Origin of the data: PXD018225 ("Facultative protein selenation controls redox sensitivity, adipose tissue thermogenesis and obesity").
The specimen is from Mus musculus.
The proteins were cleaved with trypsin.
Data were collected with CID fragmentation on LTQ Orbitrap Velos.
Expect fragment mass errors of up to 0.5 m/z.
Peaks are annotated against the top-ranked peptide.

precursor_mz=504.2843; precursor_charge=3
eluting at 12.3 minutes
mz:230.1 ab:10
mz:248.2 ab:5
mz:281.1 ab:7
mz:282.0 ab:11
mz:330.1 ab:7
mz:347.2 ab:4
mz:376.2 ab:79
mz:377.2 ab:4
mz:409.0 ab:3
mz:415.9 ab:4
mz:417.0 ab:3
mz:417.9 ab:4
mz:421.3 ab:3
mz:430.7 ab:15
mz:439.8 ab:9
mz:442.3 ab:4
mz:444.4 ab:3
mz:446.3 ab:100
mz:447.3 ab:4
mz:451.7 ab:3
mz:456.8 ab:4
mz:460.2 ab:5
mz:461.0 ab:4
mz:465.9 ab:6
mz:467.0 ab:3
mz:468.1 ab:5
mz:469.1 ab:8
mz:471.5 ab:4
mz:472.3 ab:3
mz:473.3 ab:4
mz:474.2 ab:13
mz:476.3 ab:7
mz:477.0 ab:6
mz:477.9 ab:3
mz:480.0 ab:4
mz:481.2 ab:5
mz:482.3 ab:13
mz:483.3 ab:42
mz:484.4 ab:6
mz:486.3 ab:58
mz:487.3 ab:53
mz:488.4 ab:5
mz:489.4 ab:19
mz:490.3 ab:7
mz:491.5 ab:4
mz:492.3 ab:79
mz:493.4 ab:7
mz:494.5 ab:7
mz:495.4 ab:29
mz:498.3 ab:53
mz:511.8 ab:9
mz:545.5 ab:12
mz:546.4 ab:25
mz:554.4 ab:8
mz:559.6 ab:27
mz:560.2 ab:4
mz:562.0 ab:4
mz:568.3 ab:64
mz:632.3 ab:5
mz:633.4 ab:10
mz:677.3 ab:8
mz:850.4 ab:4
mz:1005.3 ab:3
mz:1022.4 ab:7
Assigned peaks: y1 +K[TMT6plex] (376.2), y3 +LG (546.4), y4 +S (633.4), b2 +[TMT6plex]-SC[Nethylmaleimide] (545.5), b5++ +LGY (439.8), b6++ +S (483.3), b8++ +LG (568.3), b5-H2O++ (430.7), b6-H2O++ (474.2), b8-H2O++ (559.6), prec-H2O+++ (498.3), y1 M+1 (377.2)
Match: [TMT6plex]-SC[Nethylmaleimide]LGYSLGK[TMT6plex], probability 50%; alternatively [TMT6plex]-SC[Nethylmaleimide]LGYSGLK[TMT6plex], probability 35%
Measured neutral mass: 1509.831 Da